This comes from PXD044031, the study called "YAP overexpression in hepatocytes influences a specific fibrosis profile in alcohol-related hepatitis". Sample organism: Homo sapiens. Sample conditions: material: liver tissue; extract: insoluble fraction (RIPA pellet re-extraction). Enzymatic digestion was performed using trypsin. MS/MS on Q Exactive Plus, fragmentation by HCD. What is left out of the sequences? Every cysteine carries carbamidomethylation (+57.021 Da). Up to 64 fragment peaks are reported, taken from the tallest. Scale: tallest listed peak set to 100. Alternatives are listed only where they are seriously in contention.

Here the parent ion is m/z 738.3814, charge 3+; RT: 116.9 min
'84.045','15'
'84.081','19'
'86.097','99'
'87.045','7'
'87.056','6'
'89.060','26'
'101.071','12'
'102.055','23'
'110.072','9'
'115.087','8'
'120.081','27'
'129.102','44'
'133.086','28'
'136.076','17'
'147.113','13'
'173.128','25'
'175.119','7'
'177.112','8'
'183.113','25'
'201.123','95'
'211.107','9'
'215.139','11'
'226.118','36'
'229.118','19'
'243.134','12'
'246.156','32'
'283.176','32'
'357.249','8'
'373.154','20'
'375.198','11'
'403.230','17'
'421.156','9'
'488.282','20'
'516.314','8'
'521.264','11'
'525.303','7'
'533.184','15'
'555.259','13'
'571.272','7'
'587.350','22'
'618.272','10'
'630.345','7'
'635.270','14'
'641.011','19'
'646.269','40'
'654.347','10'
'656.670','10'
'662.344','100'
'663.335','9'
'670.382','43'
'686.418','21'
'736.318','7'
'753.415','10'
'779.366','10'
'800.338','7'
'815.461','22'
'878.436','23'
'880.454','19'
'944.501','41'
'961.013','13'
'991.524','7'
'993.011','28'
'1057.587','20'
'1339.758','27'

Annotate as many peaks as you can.
175.119 [y1] | 246.156 [y2] | 375.198 [y3] | 488.282 [y4] | 587.350 [y5] | 686.418 [y6] | 815.461 [y7] | 944.501 [y8] | 1057.587 [y9] | 1339.758 [y12] | 670.382 [y12 2+] | 880.454 [y15 2+] | 993.011 [y17 2+] | 662.344 [y17 3+] | 229.118 [b2] | 961.013 [y17-CH4SO 2+] | 211.107 [b2-H2O] | 102.055 [a1] | 201.123 [a2] | 215.139 [internal-IE-CO] | 226.118 [internal-PQ] | 243.134 [internal-IE] | 283.176 [internal-PGK] | 373.154 [internal-PQM(ox)] | 421.156 [internal-M(ox)CI] | 525.303 [internal-PGKIE] | 533.184 [internal-PQM(ox)C] | 646.269 [internal-PQM(ox)CI] | 654.347 [internal-PGKIEE] | 84.045 [immonium E-H2O] | 84.081 [immonium K-NH3] | 86.097 [immonium L/I] | 101.071 [immonium Q]

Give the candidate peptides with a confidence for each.
EVPQM(ox)CIPGKIEEVVLEAR (confidence 0.99)